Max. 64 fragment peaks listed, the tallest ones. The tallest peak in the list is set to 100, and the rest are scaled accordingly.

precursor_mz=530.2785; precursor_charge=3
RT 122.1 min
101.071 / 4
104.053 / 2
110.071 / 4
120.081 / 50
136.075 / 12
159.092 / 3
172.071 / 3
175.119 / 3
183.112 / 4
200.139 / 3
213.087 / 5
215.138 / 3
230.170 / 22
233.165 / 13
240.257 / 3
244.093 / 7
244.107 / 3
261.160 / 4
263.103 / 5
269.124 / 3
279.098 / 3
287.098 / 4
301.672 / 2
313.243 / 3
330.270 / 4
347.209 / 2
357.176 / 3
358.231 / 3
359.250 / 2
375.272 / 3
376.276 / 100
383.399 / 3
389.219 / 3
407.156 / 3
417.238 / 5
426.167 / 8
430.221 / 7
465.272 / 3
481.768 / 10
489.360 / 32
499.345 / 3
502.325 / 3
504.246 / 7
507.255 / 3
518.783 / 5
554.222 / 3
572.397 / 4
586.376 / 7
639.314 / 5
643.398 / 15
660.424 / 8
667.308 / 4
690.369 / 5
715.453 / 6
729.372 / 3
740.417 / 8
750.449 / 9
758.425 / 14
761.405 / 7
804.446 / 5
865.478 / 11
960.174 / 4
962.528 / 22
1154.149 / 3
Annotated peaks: {"376.28": "y_1 +K[TMT6plex]", "489.36": "y_2 +L", "660.42": "y_4 +GN", "261.16": "b_2 +FL", "389.22": "b_3 +Q", "504.25": "b_4 +D", "667.31": "b_5 +Y", "359.25": "y_1-NH3", "586.38": "y_3-NH3", "643.40": "y_4-NH3", "758.43": "y_5-NH3", "233.17": "a_2", "639.31": "a_5", "172.07": "int(GN)", "244.09": "int(QD)", "263.10": "int(FD)", "279.10": "int(DY)", "287.10": "int(DGN)", "357.18": "int(LQD)", "407.16": "int(QDY)", "426.17": "int(DYF)", "554.22": "int(QDYF)", "101.07": "immonium Q", "120.08": "immonium F", "136.08": "immonium Y", "230.17": "tag ion"}
Suggested sequence: FLQDYFDGNLK[TMT6plex]
Confidence: very strong
Mods: a TMT 6/10/11-plex tag on K11; Formula: C72[13C]4H110N15[15N]O21; Precursor error: +0.0 ppm; Bond coverage: 7 of 10; Taxon: Felis catus; Neutral mass: 1587.814 Da

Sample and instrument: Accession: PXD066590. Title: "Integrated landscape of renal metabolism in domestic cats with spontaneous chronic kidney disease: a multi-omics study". The sample was sourced from Felis catus. Experimental condition: material: kidney medulla. Peptides were generated by digestion with trypsin. MS used: Orbitrap Fusion Lumos.